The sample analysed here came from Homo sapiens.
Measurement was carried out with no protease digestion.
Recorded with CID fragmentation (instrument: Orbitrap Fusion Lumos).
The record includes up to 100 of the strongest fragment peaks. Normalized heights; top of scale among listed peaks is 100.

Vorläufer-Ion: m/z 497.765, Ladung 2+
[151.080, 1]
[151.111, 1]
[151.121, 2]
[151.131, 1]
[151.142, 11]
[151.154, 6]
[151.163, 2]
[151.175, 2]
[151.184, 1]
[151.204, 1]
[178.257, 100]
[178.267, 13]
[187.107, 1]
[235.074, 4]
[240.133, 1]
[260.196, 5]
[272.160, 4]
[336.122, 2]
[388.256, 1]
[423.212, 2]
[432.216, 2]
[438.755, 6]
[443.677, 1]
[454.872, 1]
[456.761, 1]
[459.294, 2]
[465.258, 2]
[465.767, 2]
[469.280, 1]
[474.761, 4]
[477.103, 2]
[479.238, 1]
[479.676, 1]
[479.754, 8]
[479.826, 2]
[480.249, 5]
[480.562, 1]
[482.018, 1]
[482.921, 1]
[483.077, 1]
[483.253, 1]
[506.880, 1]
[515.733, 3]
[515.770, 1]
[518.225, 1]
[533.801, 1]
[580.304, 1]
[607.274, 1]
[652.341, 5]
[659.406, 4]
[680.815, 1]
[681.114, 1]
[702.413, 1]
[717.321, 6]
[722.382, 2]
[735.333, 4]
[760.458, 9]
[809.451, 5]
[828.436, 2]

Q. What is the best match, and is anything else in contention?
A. SM[+15.9949]TSLAQKI (0.99)

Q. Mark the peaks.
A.
ion	m/z
b2	235.074
y2	260.196
b3	336.122
y3	388.256
b8-H2O^2	423.212
b8^2	432.216
y4	459.294
parent-CH4SO^2	465.767
b5-H2O	518.225
b6	607.274
y6	659.406
b7-H2O	717.321
b7	735.333
y7	760.458